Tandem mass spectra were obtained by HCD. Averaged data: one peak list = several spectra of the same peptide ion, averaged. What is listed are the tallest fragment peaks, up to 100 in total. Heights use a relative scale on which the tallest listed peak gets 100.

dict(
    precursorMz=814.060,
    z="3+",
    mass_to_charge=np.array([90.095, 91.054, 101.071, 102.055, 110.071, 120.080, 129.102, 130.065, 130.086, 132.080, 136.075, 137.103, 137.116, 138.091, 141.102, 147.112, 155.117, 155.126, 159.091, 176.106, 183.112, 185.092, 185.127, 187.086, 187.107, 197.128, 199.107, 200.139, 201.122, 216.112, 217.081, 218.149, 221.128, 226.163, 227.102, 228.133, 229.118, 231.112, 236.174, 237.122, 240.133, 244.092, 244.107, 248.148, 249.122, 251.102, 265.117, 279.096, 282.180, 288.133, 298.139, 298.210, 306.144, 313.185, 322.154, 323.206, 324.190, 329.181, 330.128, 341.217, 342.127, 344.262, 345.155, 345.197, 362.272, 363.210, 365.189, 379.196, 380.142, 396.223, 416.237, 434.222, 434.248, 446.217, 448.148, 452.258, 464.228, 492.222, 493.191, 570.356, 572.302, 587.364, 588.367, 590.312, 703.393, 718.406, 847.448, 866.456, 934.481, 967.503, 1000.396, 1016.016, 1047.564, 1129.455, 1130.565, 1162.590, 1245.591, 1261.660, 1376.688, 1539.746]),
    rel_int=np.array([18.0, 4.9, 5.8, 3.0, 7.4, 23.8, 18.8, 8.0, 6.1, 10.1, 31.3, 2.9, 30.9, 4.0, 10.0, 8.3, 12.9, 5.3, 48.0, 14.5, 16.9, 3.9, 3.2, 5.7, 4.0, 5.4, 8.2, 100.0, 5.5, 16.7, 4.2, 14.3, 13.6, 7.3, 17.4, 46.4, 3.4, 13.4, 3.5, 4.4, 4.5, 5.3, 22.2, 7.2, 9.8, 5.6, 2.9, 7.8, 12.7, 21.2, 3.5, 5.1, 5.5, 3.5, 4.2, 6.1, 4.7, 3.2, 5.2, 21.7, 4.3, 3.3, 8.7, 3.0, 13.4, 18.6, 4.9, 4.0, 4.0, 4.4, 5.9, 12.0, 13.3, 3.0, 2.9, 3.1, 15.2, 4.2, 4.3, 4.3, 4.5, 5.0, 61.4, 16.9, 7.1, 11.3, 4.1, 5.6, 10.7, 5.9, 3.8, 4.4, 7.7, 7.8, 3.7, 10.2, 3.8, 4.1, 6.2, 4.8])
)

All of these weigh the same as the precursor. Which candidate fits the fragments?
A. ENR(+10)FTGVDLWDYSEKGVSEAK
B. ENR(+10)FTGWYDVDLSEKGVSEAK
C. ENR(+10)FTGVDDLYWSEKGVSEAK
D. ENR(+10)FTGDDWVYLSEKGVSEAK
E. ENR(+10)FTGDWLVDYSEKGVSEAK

Option: B; peptide: ENR(+10)FTGWYDVDLSEKGVSEAK. Looking at matched b and y ions, we get 9 for A, 13 for B, 9 for C, 10 for D and 9 for E.

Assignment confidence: confident
Explained peaks: 102.055 a1, 120.080 imm F, 129.102 y1-H2O, 130.086 y1-NH3, 136.075 imm Y, 147.112 y1, 159.091 imm W, 200.139 y2-H2O, 201.122 y2-NH3, 218.149 y2, 244.092 b2, 288.133 int. FTG-H2O, 306.144 int. FTG, 329.181 y3-H2O, 330.128 int. DVD, 345.155 int. TGW, 434.222 y4, 492.222 int. FTGW, 493.191 int. YDVD, 572.302 y6-H2O, 590.312 y6, 718.406 y7, 847.448 y8, 934.481 y9, 1047.564 y10, 1162.590 y11, 1261.660 y12, 1376.688 y13, 1539.746 y14